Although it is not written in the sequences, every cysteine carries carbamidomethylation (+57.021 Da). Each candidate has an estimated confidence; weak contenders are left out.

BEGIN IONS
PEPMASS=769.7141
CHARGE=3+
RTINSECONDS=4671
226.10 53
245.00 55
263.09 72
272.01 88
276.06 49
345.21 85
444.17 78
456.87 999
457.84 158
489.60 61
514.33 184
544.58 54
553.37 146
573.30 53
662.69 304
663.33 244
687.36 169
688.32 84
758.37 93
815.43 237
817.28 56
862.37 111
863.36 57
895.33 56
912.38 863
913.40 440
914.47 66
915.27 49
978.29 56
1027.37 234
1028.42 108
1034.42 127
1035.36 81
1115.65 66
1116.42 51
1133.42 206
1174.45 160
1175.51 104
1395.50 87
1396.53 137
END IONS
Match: FKDDVTGVDGVFDPGANEVGLR
Match probability: 0.99
Modified residues: none; Monoisotopic mass: 2306.1179 Da; Mass error: +1.1 ppm; Explained intensity: 73%; Backbone bonds with an ion: 12 of 21; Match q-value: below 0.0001; Organism: Filifactor alocis; Observed mass: 2306.120 Da
Fragment ions: 456.87 y9^2+, 912.38 y9, 913.40 y9 isotope, 815.43 y8, 1027.37 y10, 1133.42 b11, 514.33 y10^2+, 687.36 y6, 1174.45 y11, 1034.42 b10, 862.37 b8, 1028.42 y10 isotope, 1175.51 y11 isotope, 758.37 y7, 1395.50 b13, 345.21 y3, 688.32 y6 isotope, 1035.36 b10 isotope, 444.17 y4, 863.36 b8 isotope, 895.33 y9-17, 573.30 y5, 276.06 b2

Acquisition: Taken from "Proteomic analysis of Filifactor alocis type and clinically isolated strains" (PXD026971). The origin of the sample is Filifactor alocis. Proteins were cut into peptides with trypsin. Peptides were fragmented with HCD and the spectra were recorded on Orbitrap Fusion. Low-resolution MS/MS; allow 0.5 m/z on fragment masses.